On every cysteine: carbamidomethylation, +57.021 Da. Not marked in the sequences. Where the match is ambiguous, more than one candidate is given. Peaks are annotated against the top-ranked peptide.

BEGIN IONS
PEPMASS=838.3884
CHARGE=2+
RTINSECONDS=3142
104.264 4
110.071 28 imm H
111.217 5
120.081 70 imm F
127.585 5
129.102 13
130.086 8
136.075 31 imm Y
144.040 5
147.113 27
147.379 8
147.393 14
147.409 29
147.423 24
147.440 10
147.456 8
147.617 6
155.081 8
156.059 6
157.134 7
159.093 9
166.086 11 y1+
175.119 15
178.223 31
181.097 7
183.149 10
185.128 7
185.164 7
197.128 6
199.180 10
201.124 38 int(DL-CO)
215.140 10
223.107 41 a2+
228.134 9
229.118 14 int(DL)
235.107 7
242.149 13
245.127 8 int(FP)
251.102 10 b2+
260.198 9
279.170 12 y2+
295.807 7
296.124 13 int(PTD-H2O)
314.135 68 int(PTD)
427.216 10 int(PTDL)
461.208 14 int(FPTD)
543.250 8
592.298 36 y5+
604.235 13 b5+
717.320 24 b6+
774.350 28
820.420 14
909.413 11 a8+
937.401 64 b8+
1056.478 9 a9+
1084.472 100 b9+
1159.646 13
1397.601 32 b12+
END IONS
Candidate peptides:
1) SYSEHLGYFPTDLF, confident
Mods: none | Calculated mass: 1674.7566 Da | Bonds covered: 7 of 13 | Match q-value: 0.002 | Precursor neutral mass: 1674.762 Da | Termini: one end was not made by the enzyme | Order not fixed by the main ion series: S1-Y2, S3-H5, G7-Y8, P10-D12

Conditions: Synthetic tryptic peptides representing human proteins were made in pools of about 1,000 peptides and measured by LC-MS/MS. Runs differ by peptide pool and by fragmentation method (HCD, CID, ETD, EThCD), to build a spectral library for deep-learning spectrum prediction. Recorded for this sample: run type: standard; material: synthetic tryptic peptide pool. The peptide ions were fragmented by HCD; the mass spectrometer was Orbitrap Fusion ETD. These are synthetic peptides, not a digest.